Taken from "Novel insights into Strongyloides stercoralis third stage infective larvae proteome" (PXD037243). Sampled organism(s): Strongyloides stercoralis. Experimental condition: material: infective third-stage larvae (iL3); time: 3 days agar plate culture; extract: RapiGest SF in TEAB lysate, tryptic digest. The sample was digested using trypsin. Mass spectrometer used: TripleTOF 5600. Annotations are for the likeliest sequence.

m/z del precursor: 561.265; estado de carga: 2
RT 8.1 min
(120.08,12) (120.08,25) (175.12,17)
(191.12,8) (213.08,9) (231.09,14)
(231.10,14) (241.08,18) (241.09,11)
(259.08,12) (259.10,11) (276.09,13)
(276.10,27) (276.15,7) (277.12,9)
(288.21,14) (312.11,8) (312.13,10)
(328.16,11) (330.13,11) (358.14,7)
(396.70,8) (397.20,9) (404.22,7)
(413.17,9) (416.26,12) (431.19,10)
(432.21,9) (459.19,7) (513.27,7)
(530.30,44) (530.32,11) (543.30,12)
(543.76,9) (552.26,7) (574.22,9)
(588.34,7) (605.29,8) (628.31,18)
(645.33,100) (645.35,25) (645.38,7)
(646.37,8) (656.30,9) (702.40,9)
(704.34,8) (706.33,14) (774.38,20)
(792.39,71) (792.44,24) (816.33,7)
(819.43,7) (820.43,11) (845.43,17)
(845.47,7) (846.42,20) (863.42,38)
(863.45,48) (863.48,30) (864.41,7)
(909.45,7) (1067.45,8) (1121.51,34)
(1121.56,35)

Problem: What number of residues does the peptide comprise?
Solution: A total of 9 residues.

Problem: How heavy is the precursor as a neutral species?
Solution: The calculation (m/z − 1.00728) × 2 returns 1120.515 Da.

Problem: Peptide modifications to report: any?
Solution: Nope.

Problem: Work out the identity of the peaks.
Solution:
120.08  imm(F)
175.12  y(1)
231.09  a(2)
241.08  b(2)-H2O
288.21  y(2)
330.13  b(3)
358.14  internal DNQ
396.70  y(6)^2
416.26  y(3)
459.19  b(4)-H2O
513.27  y(4)-NH3
530.30  y(4)
552.26  prec-H2O^2
574.22  b(5)-H2O
628.31  y(5)-NH3
645.33  y(5)
774.38  y(6)-H2O
792.39  y(6)
845.43  y(7)-H2O
846.42  y(7)-NH3
863.45  y(7)
1121.51  prec

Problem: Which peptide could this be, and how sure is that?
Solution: {"EEAFDNQIR": "99%"}

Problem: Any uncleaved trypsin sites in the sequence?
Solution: Zero missed sites.

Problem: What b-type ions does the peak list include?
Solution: b3.

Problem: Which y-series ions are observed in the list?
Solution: y1, y2, y3, y4, y5, y6 and y7.